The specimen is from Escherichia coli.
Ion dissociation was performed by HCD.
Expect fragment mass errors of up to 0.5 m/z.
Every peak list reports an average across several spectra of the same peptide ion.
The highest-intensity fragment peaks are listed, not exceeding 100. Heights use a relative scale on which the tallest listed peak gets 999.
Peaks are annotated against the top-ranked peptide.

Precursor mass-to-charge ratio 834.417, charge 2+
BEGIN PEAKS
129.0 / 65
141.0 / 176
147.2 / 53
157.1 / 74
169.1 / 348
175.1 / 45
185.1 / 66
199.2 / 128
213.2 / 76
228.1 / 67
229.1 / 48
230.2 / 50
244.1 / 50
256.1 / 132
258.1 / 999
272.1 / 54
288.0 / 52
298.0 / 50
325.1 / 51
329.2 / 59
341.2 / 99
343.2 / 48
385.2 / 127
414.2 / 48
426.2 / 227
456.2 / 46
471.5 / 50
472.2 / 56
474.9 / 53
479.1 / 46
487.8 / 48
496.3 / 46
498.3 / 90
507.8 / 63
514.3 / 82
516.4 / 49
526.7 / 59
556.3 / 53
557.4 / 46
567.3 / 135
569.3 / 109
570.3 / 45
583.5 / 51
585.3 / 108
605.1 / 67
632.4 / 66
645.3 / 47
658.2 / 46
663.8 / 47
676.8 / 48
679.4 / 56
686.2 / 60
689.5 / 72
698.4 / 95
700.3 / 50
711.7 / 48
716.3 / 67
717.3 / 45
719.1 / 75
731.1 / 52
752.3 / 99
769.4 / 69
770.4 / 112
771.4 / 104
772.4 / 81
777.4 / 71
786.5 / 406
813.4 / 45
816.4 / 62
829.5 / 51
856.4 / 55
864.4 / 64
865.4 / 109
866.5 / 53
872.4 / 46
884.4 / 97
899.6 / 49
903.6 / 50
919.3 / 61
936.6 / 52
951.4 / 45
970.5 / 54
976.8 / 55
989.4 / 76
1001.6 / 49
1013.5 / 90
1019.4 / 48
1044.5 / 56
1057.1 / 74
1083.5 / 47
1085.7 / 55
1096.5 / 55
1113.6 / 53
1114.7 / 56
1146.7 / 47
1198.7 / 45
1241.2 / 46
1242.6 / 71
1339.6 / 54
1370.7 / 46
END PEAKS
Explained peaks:
| m/z | ion |
|---|---|
| 157.1 | a2 |
| 185.1 | b2 |
| 228.1 | a3 |
| 256.1 | b3 |
| 258.1 | y3 |
| 329.2 | y4 |
| 341.2 | a4 |
| 426.2 | y5 |
| 498.3 | b5 |
| 569.3 | b6 |
| 570.3 | b6 13C |
| 698.4 | b7 |
| 856.4 | a8 |
| 884.4 | b8 |
| 1013.5 | b9 |
| 1096.5 | b10-H2O |
| 1114.7 | b10 |
| 1242.6 | b11 |
| 1339.6 | b12 |
Candidate peptides: {"LAAIEAEWETQPAPAA": 0.99}
Explained intensity: 31% | Protein: Cytochrome bd-I ubiquinol oxidase subunit 1 (cydA, P0ABJ9) | Protein positions: 253-268 | Stretches of unproven order: L1-A2, I4-E5, P14-A16